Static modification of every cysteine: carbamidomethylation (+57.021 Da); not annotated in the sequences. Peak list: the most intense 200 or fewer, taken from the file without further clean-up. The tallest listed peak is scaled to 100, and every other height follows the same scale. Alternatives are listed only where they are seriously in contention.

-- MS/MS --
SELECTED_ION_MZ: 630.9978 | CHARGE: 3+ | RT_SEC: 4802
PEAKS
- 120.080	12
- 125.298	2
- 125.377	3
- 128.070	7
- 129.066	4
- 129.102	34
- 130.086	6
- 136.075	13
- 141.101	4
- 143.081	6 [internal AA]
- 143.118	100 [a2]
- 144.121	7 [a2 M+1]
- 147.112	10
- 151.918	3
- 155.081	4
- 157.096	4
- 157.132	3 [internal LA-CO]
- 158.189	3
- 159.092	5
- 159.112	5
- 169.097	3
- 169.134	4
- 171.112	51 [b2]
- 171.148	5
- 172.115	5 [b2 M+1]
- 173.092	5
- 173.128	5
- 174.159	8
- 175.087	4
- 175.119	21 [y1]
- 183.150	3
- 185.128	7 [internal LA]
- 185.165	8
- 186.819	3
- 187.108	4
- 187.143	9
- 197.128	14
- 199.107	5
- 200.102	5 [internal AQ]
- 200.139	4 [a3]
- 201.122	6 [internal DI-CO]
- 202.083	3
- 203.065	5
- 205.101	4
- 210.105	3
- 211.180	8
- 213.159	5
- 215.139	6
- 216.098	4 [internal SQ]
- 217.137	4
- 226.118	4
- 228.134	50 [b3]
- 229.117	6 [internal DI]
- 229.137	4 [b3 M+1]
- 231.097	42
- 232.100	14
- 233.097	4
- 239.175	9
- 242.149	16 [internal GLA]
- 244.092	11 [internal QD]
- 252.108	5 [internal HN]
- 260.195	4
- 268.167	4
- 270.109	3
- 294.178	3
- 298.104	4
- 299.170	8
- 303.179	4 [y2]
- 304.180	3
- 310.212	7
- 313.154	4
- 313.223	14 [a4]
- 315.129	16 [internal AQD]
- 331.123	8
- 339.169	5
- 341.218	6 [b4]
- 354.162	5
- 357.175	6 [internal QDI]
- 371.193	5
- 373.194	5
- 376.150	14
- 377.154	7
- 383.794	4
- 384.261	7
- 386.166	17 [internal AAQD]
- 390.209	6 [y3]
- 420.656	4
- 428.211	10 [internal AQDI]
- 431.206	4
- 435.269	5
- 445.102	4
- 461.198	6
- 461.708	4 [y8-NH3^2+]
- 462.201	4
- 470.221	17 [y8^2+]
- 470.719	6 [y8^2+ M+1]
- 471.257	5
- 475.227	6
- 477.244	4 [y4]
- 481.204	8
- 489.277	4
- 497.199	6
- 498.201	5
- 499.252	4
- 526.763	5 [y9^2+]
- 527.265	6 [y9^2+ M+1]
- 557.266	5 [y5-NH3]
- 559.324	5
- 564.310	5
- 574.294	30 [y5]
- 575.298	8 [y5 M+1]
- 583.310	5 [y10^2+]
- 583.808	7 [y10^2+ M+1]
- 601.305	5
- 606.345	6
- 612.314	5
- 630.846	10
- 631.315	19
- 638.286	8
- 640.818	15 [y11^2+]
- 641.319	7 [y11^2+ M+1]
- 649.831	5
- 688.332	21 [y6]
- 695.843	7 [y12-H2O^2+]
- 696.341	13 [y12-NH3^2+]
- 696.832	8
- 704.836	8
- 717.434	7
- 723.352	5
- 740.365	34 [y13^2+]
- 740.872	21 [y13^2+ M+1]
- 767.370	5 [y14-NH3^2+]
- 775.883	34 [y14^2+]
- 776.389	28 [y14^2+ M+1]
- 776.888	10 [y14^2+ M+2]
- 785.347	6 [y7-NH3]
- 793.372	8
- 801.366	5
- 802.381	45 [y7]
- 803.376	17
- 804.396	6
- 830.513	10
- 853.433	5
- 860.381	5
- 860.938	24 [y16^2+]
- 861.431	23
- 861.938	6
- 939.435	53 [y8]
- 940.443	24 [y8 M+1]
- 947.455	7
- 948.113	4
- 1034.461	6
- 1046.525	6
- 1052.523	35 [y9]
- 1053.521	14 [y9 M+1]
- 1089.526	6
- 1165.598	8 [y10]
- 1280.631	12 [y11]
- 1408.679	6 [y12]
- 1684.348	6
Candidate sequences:
1. GIGLAAQDILHNNPSSQR, probability 99%
PTMs: none; Calculated monoisotopic mass: 1889.9708 Da; Intensity explained: 57%; Backbone bonds with an ion: 16 of 17; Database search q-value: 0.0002; Species: Homo sapiens

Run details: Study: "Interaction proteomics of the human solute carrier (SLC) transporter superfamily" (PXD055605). The sample under study is from Homo sapiens. The sample was digested using trypsin. The fragmentation method was HCD, and the measurements were made on Q Exactive.